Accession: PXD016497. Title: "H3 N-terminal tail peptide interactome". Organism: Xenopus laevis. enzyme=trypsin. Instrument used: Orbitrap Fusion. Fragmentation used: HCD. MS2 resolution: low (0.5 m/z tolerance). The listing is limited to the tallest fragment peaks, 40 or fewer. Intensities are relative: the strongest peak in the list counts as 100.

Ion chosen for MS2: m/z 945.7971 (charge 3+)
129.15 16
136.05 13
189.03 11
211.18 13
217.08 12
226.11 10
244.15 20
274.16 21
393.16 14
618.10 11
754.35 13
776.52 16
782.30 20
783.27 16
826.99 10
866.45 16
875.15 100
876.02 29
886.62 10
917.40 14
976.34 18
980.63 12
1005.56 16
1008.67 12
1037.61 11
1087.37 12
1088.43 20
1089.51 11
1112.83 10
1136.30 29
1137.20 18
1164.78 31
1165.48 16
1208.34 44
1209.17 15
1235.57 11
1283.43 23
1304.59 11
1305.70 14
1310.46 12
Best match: SEGFSGPTGGPLPPHLSLQAESSGAAPMR
Conf.: fairly high
Chemical formula: C122H191N35O41S
Monoisotopic mass: 2834.3657 Da
Precursor error: +1.3 ppm
Intensity explained: 47%
Backbone bonds with an ion: 10 of 28
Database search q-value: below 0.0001
Observed mass: 2834.369 Da
Peak identities:
776.52 y8
976.34 y10
1304.59 y13
875.15 y17^2
1008.67 y20^2
1136.30 y23^2
1164.78 y24^2
1208.34 y25^2
1310.46 y27^2
217.08 b2
274.16 b3
211.18 b4^2
189.03 a2
393.16 a4